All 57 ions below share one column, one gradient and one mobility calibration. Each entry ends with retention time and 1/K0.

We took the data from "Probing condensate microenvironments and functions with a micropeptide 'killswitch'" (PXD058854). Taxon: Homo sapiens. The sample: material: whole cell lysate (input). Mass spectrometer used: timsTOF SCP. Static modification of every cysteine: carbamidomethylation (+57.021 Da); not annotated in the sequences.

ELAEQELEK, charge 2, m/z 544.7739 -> 1/K0 0.863, RT 19.2 min
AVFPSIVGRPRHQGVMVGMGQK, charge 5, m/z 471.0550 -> 1/K0 0.811, RT 32.1 min
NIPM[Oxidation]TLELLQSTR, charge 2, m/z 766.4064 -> 1/K0 1.004, RT 44.2 min
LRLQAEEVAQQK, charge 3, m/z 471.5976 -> 1/K0 0.761, RT 20.7 min
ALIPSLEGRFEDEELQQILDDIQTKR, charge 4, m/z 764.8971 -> 1/K0 0.953, RT 59.4 min
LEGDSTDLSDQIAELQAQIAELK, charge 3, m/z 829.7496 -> 1/K0 1.034, RT 61.1 min
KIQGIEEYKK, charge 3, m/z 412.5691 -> 1/K0 0.715, RT 14.1 min
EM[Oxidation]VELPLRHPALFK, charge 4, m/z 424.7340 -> 1/K0 0.784, RT 36.7 min
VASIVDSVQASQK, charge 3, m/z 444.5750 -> 1/K0 0.755, RT 23.6 min
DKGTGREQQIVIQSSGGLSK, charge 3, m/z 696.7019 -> 1/K0 0.876, RT 22.1 min
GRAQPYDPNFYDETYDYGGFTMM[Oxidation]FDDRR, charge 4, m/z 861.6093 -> 1/K0 1.016, RT 47.4 min
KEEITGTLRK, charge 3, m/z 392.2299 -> 1/K0 0.713, RT 12.9 min
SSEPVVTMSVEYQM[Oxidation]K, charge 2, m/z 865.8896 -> 1/K0 1.083, RT 31.3 min
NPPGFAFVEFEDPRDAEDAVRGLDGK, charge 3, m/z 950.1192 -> 1/K0 1.075, RT 49.2 min
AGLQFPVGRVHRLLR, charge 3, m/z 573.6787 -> 1/K0 0.826, RT 33.7 min
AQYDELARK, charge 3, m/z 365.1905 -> 1/K0 0.672, RT 14.7 min
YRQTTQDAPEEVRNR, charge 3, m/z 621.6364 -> 1/K0 0.869, RT 12.4 min
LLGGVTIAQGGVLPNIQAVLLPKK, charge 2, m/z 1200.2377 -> 1/K0 1.422, RT 58.7 min
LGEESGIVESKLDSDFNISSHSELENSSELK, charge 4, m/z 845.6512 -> 1/K0 1.061, RT 41.2 min
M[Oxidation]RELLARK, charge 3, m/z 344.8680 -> 1/K0 0.663, RT 11.6 min
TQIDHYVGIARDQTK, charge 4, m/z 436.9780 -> 1/K0 0.762, RT 23.5 min
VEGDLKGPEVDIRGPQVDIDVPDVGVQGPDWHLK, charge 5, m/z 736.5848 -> 1/K0 1.026, RT 45.3 min
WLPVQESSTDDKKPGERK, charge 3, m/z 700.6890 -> 1/K0 0.910, RT 18.9 min
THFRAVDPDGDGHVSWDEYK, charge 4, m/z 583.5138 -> 1/K0 0.871, RT 27.6 min
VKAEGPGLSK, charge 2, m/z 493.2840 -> 1/K0 0.825, RT 12.3 min
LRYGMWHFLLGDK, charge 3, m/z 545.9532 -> 1/K0 0.825, RT 45.3 min
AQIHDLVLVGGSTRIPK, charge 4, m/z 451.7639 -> 1/K0 0.816, RT 33.4 min
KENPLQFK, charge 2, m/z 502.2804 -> 1/K0 0.832, RT 19.9 min
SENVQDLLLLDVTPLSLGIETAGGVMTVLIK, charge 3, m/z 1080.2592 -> 1/K0 1.257, RT 65.5 min
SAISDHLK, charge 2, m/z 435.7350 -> 1/K0 0.793, RT 14.9 min
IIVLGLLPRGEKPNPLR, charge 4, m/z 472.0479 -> 1/K0 0.825, RT 42.1 min
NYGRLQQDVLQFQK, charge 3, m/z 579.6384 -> 1/K0 0.791, RT 33.6 min
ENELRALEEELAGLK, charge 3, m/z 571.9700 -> 1/K0 0.804, RT 52.7 min
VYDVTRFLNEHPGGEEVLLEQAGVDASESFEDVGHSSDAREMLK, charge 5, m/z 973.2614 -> 1/K0 1.160, RT 53.7 min
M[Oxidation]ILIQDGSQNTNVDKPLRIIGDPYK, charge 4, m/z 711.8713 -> 1/K0 0.949, RT 39.4 min
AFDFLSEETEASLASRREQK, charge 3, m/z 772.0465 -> 1/K0 0.964, RT 38.3 min
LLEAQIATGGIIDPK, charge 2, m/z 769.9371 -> 1/K0 1.084, RT 41.5 min
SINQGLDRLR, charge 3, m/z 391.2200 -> 1/K0 0.711, RT 21.6 min
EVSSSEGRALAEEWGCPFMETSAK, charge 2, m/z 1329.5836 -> 1/K0 1.333, RT 42.4 min
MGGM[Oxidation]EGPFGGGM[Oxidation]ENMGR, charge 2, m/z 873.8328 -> 1/K0 1.066, RT 25.8 min
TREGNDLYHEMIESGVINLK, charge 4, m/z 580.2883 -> 1/K0 0.844, RT 43.9 min
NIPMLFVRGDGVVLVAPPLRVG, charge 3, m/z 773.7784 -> 1/K0 0.922, RT 59.3 min
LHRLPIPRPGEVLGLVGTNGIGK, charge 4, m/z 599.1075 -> 1/K0 0.880, RT 43.9 min
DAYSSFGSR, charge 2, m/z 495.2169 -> 1/K0 0.823, RT 18.4 min
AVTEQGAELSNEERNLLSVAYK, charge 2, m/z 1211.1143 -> 1/K0 1.370, RT 42.7 min
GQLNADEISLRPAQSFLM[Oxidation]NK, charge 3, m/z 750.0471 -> 1/K0 0.911, RT 42.0 min
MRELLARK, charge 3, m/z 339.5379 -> 1/K0 0.664, RT 14.0 min
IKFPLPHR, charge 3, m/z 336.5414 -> 1/K0 0.676, RT 26.3 min
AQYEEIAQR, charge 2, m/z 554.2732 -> 1/K0 0.870, RT 16.8 min
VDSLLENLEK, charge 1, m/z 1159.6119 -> 1/K0 1.428, RT 38.2 min
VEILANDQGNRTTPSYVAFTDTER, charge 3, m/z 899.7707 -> 1/K0 1.019, RT 36.5 min
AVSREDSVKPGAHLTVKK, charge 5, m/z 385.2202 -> 1/K0 0.736, RT 13.2 min
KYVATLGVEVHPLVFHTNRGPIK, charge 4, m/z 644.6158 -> 1/K0 0.930, RT 35.3 min
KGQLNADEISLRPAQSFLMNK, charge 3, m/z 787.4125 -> 1/K0 0.996, RT 40.5 min
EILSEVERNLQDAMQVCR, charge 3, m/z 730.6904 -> 1/K0 0.962, RT 51.1 min
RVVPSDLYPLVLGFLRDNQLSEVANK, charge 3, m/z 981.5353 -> 1/K0 1.199, RT 61.2 min
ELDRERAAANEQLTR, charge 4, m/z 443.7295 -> 1/K0 0.776, RT 15.9 min